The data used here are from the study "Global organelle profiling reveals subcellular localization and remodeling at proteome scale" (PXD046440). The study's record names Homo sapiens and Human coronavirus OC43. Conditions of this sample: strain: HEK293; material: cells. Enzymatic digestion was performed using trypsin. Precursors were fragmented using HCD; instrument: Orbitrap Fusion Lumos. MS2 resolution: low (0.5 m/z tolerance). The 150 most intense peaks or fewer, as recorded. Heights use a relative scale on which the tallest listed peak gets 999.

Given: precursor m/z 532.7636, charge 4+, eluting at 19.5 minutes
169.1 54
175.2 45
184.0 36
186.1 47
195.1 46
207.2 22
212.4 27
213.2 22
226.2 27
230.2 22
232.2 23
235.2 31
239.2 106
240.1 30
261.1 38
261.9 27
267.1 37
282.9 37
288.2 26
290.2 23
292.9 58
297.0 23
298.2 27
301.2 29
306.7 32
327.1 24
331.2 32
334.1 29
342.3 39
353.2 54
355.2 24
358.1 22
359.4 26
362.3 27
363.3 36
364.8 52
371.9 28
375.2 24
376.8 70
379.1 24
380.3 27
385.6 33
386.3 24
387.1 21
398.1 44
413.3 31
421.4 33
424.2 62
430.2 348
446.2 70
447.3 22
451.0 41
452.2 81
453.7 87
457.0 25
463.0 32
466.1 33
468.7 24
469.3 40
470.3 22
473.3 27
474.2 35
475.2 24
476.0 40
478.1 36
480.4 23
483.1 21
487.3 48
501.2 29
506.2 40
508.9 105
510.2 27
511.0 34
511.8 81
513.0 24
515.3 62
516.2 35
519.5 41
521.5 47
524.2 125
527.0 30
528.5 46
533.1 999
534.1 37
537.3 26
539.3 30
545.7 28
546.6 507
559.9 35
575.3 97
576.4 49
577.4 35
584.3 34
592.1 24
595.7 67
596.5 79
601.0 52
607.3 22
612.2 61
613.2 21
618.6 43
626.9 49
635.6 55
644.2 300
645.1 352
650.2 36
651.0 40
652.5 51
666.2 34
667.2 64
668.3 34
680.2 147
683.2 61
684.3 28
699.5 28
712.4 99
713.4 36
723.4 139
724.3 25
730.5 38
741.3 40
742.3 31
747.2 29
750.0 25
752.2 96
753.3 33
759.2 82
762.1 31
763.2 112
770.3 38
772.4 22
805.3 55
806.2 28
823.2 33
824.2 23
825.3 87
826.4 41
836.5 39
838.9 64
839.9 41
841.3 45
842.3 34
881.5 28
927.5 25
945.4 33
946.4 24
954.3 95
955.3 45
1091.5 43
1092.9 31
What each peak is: y1 (175.2), y4 (446.2), y5 (575.3), y6 (712.4), y7 (825.3), y8 (954.3), y9 (1091.5), y9^2 (546.6), y9^3 (364.8), y10^2 (595.7), y11^2 (644.2), y11^3 (430.2), y12^2 (680.2), y12^3 (453.7), y13^2 (723.4), y14^2 (759.2), y15^2 (838.9), b2 (239.2), b3 (353.2), b4 (452.2), b5 (612.2), b6 (683.2), b7 (770.3), b8 (841.3), b10^2 (519.5), b12^2 (652.5), b7-18 (752.2), prec-18^4 (528.5), y4 iso1 (447.3), y5 iso1 (576.4), b5 iso1 (613.2), b6 iso1 (684.3), y6 iso1 (713.4), y7 iso1 (826.4), y8 iso1 (955.3)
Ranked matches: {"THNVC[+57.0215]ASAPVHEIHESALR": "99%"}
Formula: C89H142N30O29S; Calculated mass: 2127.0280 Da; Precursor error: -1.3 ppm; Matched intensity: 37%; Cleavages seen: 15 of 18; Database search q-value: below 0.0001; Source protein: Centriole, cilia and spindle-associated protein (CCSAP, Q6IQ19); Position in protein: 201-219; Protein's organism: Homo sapiens; Order not shown by the fragments: T1-H2, S16-L18